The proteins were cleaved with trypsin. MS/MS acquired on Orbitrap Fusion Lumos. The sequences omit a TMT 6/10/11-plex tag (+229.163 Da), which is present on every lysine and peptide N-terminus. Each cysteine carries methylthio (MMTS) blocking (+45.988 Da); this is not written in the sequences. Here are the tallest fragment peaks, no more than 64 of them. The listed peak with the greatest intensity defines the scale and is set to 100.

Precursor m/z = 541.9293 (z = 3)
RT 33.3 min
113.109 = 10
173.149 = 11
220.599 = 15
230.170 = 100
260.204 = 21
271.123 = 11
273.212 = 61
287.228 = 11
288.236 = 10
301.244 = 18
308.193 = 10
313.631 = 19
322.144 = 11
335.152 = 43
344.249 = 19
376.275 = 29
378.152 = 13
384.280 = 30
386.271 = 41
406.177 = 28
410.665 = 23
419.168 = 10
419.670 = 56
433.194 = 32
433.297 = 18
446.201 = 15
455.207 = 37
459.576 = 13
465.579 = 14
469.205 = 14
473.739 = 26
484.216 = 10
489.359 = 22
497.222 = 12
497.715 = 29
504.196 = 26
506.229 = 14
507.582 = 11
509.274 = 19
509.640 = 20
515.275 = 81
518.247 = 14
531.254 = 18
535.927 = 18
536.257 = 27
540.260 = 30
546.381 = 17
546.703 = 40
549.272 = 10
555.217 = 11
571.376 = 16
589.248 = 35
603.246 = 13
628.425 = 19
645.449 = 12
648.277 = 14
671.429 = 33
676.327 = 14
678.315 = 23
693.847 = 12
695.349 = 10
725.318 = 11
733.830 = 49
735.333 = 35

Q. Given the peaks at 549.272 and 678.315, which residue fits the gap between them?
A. Spacing 129.043 -> glutamate (E), residue mass 129.043.

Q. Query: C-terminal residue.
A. It is lysine (K).

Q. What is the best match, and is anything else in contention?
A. VCAENRY(+79.97)GK, probability 99%

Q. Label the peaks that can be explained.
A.
  230.170 whole tag
  301.244 a1
  376.275 y1
  433.297 y2
  473.739 y5++
  509.274 p-H3PO4+++
  535.927 p-H2O+++
  536.257 p-NH3+++
  549.272 b3
  648.277 y8++
  676.327 y3
  678.315 b4